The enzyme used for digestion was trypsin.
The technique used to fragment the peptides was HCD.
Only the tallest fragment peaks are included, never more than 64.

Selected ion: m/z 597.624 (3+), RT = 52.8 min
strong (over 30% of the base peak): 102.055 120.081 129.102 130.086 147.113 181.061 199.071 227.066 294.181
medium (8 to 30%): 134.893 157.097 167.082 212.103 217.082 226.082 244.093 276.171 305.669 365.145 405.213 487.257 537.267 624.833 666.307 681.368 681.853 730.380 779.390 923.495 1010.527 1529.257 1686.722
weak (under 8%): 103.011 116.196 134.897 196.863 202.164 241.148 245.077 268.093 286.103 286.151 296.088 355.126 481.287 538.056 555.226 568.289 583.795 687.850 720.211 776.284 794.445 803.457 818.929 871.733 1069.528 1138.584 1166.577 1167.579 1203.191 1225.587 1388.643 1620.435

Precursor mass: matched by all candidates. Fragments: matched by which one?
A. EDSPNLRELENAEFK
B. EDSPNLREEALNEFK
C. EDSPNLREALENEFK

Answer: C
Matched fragment ions of the b and y series: 7 for A, 8 for B and 10 for C.

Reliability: high
Peak assignments:
* 147.11 = y1
* 294.18 = y2
* 537.27 = y4
* 666.31 = y5
* 779.39 = y6
* 568.29 = y9++
* 624.83 = y10++
* 681.85 = y11++
* 730.38 = y12++
* 487.26 = y12+++
* 245.08 = b2
* 129.10 = y1-H2O
* 130.09 = y1-NH3
* 276.17 = y2-H2O
* 405.21 = y3-H2O
* 227.07 = b2-H2O
* 102.06 = a1
* 217.08 = a2
* 212.10 = int(PN)
* 226.08 = int(EN-H2O)
* 244.09 = int(EN)
* 286.15 = int(RE)
* 481.29 = int(PNLR)
* 681.37 = int(PNLREA)
* 120.08 = imm(F)